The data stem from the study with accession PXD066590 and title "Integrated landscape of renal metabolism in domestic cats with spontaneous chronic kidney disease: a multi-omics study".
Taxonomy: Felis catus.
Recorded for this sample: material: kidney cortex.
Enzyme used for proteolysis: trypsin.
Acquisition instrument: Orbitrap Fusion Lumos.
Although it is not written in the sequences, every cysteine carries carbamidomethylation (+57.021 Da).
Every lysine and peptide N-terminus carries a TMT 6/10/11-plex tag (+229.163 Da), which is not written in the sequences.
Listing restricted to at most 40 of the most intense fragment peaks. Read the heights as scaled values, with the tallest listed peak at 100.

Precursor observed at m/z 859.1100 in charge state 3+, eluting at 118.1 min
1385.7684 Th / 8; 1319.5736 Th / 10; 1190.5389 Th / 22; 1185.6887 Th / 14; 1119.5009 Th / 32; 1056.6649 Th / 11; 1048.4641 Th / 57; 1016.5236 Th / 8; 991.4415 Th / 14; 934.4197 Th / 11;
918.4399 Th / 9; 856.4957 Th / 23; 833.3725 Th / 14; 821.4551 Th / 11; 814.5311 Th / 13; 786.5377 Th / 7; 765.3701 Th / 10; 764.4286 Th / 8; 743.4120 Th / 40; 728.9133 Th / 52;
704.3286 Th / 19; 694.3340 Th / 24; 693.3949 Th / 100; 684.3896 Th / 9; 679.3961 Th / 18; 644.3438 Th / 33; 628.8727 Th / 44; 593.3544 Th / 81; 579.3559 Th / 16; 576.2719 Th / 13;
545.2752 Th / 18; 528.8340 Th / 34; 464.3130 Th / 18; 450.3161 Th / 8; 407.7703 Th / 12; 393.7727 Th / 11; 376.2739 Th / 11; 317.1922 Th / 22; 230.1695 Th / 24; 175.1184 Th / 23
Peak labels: 175.12 = y1 +R; 317.19 = y3 +AA; 576.27 = y6 +SGD; 704.33 = y8 +GA; 833.37 = y9 +E; 934.42 = y10 +T; 991.44 = y11 +G; 1048.46 = y12 +G; 1119.50 = y13 +A; 1190.54 = y14 +A; 1319.57 = y15 +E; 814.53 = b5; 407.77 = b5(2+); 464.31 = b6(2+) +I; 1056.66 = b7 +E; 528.83 = b7(2+); 593.35 = b8(2+) +E; 628.87 = b9(2+) +A; 1385.77 = b10 +E; 693.39 = b10(2+); 728.91 = b11(2+) +A; 764.43 = b12(2+) +A; 821.46 = b14(2+) +GG; 684.39 = b10-H2O(2+); 786.54 = a5; 230.17 = tag ion
Sequence: RLTTIIEEAEAAGGTEGASGDAAR
Confidence: 99%
Modified residues: only the fixed ones
Formula: C103[13C]4H180N31[15N]O41
Precursor error: -0.3 ppm
Intensity explained: 73%
Backbone bonds with an ion: 15 of 23
Taxon: Felis catus